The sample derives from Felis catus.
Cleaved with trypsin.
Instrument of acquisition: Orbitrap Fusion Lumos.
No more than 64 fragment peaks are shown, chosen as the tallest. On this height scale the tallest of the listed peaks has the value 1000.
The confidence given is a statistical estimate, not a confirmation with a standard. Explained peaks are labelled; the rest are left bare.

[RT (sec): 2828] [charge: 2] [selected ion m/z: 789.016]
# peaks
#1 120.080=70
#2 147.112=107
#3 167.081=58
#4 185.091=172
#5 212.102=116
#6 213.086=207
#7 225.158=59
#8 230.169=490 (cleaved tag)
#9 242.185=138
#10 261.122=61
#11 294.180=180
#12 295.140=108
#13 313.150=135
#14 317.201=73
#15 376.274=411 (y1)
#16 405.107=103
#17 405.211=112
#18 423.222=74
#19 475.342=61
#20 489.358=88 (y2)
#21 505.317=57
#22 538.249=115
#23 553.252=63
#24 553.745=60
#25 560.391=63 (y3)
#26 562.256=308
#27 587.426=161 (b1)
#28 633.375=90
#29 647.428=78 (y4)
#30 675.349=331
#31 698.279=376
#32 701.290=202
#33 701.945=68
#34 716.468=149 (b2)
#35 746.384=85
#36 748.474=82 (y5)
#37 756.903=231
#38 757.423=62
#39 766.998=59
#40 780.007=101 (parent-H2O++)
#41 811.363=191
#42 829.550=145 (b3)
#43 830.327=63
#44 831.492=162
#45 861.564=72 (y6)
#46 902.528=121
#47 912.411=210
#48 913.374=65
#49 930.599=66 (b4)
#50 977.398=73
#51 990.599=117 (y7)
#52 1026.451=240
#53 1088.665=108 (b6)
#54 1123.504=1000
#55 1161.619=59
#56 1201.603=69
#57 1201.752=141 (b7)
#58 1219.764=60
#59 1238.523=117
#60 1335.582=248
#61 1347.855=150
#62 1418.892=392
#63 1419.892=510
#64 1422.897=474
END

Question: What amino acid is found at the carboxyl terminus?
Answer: Lysine (K).

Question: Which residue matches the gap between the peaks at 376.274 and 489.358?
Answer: A gap of 113.084 fits leucine or isoleucine (L/I), residue mass 113.084.

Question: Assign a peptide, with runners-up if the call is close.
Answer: [TMT6plex]-K[TMT6plex]ELTSALK[TMT6plex], very strong

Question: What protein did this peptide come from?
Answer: Annexin (ANXA2, A0ABI8A2I2), residues 109 to 116.